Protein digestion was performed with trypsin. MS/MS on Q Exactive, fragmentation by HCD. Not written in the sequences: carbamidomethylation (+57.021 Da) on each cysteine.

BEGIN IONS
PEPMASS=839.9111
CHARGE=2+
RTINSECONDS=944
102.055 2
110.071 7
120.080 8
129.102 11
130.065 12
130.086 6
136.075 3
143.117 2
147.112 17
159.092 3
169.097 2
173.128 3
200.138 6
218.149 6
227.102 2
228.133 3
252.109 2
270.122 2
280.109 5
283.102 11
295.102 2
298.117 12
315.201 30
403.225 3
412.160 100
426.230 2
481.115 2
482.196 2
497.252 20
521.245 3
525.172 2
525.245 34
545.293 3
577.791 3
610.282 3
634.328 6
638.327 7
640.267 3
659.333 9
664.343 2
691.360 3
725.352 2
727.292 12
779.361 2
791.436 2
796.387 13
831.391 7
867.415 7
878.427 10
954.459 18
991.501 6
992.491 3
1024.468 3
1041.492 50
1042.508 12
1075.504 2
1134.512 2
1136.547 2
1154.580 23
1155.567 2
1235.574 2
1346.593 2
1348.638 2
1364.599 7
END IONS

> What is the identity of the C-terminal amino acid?
Lysine, symbol K.

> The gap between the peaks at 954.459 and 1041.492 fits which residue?
A gap of 87.033 fits serine (S), residue mass 87.032.

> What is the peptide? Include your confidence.
[Gln->pyro-Glu]-QWNLLSSAHNTEPAK
Estimated probability: 99%

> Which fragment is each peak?
* 102.06 = imm. E
* 110.07 = imm. H
* 129.10 = y1-H2O
* 130.09 = y1-NH3
* 147.11 = y1
* 159.09 = imm. W
* 169.10 = internal PA
* 200.14 = y2-H2O
* 218.15 = y2
* 227.10 = internal EP
* 228.13 = internal NL
* 252.11 = internal HN
* 270.12 = a2
* 280.11 = b2-H2O
* 298.12 = b2
* 315.20 = y3
* 412.16 = b3
* 426.23 = y4-H2O
* 482.20 = internal HNTE
* 521.25 = y10^2
* 525.25 = b4
* 545.29 = y5
* 577.79 = y11^2
* 634.33 = y12^2
* 638.33 = b5
* 659.33 = y6
* 691.36 = y13^2
* 725.35 = b6
* 779.36 = y7-NH3
* 796.39 = y7
* 831.39 = p-NH3^2
* 867.42 = y8
* 954.46 = y9
* 1024.47 = y10-NH3
* 1041.49 = y10
* 1134.51 = b10
* 1136.55 = y11-H2O
* 1154.58 = y11
* 1235.57 = b11
* 1346.59 = b12-H2O
* 1364.60 = b12

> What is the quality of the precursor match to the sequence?
The mass error is -2.0 ppm, as the calculated m/z is 839.9128.

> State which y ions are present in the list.
y1, y2, y3, y5, y6, y7, y8, y9, y10, y11, y12 and y13.

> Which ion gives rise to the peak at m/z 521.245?
The annotation at m/z 521.245 is y10^2, which stands for the last 10 residues (SSAHNTEPAK), charge 2+.